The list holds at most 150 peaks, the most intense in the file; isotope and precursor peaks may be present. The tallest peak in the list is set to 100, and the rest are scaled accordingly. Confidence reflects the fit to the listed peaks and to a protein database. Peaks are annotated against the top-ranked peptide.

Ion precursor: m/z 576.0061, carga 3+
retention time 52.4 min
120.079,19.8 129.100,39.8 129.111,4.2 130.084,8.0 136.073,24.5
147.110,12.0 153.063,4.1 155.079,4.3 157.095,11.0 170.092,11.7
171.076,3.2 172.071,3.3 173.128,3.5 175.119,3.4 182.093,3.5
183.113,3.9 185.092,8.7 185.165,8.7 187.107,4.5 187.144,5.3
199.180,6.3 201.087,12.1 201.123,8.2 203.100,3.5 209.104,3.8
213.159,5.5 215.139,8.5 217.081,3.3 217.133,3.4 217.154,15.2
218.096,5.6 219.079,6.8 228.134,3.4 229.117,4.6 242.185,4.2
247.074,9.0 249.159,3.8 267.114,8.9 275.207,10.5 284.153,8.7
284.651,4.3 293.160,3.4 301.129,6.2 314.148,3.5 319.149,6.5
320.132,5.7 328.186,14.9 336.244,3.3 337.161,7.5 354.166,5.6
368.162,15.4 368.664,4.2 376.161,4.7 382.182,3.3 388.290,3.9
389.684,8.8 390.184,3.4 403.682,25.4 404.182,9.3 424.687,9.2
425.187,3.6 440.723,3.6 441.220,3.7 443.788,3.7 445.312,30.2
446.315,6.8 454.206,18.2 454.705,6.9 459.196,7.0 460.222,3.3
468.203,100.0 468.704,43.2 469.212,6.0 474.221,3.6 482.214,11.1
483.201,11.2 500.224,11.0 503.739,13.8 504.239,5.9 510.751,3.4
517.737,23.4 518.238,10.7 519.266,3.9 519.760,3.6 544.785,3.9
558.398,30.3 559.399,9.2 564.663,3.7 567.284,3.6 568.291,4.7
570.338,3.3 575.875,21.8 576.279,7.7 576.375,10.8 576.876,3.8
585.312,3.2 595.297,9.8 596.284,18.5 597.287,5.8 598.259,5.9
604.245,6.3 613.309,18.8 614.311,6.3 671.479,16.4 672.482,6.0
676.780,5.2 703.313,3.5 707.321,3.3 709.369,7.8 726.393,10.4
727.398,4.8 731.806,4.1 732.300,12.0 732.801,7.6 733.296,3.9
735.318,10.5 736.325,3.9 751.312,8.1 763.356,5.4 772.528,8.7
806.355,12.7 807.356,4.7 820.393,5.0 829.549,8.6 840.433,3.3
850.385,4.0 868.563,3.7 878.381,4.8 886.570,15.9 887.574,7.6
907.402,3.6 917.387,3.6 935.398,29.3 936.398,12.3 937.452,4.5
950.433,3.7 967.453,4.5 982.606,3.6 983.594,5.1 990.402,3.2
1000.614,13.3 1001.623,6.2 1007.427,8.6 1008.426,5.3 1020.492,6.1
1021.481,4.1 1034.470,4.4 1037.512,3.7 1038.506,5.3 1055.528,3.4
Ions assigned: y1 +K at 147.110, y2 +K at 275.207, y3 +L at 388.290, y4 +G at 445.312, y5 +L at 558.398, y6 +L at 671.479, y6++ at 336.244, y7 +T at 772.528, y8 +G at 829.549, y9 +G at 886.570, y9++ at 443.788, y10 +N at 1000.614, b3 +QAH at 337.161, b4 +Y at 500.224, b5 +I at 613.309, b6 +L at 726.393, b7 +N at 840.433, b10 +GGT at 1055.528, y1-NH3 at 130.084, y9-H2O at 868.563, y10-H2O at 982.606, y10-NH3 at 983.594, b2-H2O at 182.093, b3-H2O at 319.149, b3-NH3 at 320.132, b4-H2O at 482.214, b4-NH3 at 483.201, b5-H2O at 595.297, b5-NH3 at 596.284, b6-NH3 at 709.369, b8-NH3++ at 440.723, b9-NH3 at 937.452, b10-H2O at 1037.512, b10-NH3 at 1038.506, a5 at 585.312, immonium Y at 136.073, y4 iso1 at 446.315, y5 iso1 at 559.399, b5-NH3 iso1 at 597.287, b5 iso1 at 614.311, y6 iso1 at 672.482, b6 iso1 at 727.398, y9 iso1 at 887.574, y10 iso1 at 1001.623
Proposed sequence: QAHYILNGGTLLGLKK
Est. probability: 99%
Mods: none
Chemical formula: C79H132N22O21
Calculated monoisotopic mass: 1724.9937 Da
Precursor error: +1.6 ppm
Bonds covered: 13 of 15
Organism: Homo sapiens
Termini: one end was not made by the enzyme

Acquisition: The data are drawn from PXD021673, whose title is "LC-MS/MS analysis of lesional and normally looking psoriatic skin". Sample: Homo sapiens. The proteins were cleaved with trypsin. Acquired on Q Exactive with HCD.